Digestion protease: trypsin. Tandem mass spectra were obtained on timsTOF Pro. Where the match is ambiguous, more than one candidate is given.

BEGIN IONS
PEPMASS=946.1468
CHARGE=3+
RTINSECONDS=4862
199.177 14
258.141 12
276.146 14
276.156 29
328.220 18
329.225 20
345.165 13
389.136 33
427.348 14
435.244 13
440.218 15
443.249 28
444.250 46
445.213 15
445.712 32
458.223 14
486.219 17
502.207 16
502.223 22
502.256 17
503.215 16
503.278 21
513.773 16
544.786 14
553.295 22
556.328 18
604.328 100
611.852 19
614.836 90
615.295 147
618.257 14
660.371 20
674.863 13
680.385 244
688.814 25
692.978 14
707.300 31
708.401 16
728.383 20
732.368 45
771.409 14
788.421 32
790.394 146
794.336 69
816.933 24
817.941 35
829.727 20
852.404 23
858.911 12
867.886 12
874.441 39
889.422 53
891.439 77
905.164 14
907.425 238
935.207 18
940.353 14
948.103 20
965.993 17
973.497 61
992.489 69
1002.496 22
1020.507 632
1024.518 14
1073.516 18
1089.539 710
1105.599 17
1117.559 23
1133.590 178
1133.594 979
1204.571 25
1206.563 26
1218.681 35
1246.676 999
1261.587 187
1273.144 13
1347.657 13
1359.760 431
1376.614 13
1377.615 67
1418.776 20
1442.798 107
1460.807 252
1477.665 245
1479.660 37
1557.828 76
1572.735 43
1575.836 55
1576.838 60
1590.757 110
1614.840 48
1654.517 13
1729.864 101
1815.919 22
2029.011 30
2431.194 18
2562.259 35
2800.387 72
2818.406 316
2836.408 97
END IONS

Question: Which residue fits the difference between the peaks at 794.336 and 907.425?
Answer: They sit 113.089 apart, and that matches leucine or isoleucine (L/I) (residue mass 113.084).

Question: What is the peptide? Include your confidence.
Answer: HPQEGSASLLILLTDGDPTTGETNLEK
Est. probability: 0.99

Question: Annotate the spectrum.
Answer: 1246.68 = b12; 1133.59 = b11; 1089.54 = y10; 1020.51 = b10; 1359.76 = b13; 1460.81 = b14; 1477.67 = y14; 680.39 = b13^2+; 907.43 = b9; 1261.59 = y12; 790.39 = y7; 1590.76 = y15; 1442.80 = b14-H2O; 1729.86 = b17-H2O; 604.33 = y5; 2836.41 = precursor; 614.84 = b12-H2O^2+; 891.44 = y8; 1557.83 = b15-H2O; 794.34 = b8; 992.49 = y9; 973.50 = b19^2+; 1576.84 = b15 isotope; 1575.84 = b15; 889.42 = b9-H2O; 1614.84 = b16-H2O; 1572.74 = y15-H2O; 874.44 = b17^2+; 1218.68 = a12; 788.42 = b15^2+; 2029.01 = b20-H2O; 276.16 = y2; 443.25 = LLTD internal; 1204.57 = y11; 688.81 = y13^2+; 816.93 = b16^2+; 1002.50 = b10-H2O; 503.28 = y4; 328.22 = LLT internal; 1105.60 = a11; 486.22 = PTTGE internal; 445.21 = b9-H2O^2+; 458.22 = ETNL internal; 618.26 = b6-H2O; 345.17 = b3-H2O; 1376.61 = y13; 258.14 = y2-H2O

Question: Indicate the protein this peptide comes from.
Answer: Inter-alpha-trypsin inhibitor heavy chain H3-like (LOC110494030, A0A8C7VP41, Oncorhynchus mykiss), residues 363 to 389; it is shared, with other genes numbering 1.